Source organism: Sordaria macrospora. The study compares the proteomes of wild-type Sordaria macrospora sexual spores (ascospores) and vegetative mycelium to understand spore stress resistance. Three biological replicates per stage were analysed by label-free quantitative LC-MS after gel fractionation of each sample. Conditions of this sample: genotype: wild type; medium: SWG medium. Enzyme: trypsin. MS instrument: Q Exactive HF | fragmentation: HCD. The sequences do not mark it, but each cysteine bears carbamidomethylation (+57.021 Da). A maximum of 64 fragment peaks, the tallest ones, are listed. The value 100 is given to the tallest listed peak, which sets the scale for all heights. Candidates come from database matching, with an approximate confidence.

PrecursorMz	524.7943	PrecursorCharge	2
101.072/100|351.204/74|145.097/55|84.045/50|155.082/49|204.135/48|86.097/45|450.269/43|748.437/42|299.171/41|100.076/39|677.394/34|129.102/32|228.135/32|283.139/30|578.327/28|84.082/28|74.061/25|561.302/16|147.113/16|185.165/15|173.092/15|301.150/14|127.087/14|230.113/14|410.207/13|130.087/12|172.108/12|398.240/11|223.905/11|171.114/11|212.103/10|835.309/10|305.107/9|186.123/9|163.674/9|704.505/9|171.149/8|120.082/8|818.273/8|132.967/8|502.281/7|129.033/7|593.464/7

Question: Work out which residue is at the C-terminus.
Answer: K = lysine.

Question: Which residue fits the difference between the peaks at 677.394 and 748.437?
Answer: Subtraction gives 71.043, which matches the residue mass of alanine (A) (71.037).

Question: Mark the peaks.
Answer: 74.06 is imm T | 84.05 is imm Q-NH3 | 84.08 is imm K-NH3 | 101.07 is imm Q | 120.08 is imm F | 129.10 is y1-H2O | 130.09 is y1-NH3 | 145.10 is a2 | 147.11 is y1 | 155.08 is b2-H2O | 171.11 is internal AV | 173.09 is b2 | 186.12 is y2-H2O | 204.14 is y2 | 212.10 is internal TQ-H2O | 228.14 is internal VQ | 230.11 is internal TQ | 283.14 is b3-H2O | 299.17 is internal QAV | 301.15 is b3 | 351.20 is y3 | 398.24 is internal AVQV | 450.27 is y4 | 561.30 is y5-NH3 | 578.33 is y5 | 677.39 is y6 | 748.44 is y7

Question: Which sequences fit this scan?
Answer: ATQAVQVFGK
Posterior probability: 0.99
Lower-ranked matches: -

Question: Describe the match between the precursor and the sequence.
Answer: A theoretical m/z of 524.7929 puts the error at +2.6 ppm.

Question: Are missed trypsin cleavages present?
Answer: It has none.